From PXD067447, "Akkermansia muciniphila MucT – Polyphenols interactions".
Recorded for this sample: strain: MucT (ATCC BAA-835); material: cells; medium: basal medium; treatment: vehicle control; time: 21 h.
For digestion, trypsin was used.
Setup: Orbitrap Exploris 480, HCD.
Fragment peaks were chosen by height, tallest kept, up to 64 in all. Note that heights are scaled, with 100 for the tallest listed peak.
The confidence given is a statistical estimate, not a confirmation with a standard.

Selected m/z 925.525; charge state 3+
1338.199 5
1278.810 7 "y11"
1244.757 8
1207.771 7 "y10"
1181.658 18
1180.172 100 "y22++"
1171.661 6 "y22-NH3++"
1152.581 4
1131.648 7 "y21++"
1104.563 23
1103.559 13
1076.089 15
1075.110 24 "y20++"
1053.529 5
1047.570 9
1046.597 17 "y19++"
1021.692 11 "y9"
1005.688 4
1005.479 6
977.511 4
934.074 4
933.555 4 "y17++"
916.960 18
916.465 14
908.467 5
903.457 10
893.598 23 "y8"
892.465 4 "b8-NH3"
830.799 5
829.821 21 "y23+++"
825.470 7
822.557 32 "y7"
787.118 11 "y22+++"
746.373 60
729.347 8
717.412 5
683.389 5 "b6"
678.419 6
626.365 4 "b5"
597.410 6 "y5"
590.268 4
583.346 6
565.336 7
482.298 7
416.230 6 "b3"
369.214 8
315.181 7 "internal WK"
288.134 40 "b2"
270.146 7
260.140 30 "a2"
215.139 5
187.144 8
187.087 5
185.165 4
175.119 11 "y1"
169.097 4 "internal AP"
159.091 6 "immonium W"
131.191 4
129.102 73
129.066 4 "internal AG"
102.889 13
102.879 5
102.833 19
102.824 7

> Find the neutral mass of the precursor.
2773.553 Da [(m/z − 1.00728) × 3].

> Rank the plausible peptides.
TWKPLGPETAGMQVAWKAPKPVLLR (0.99)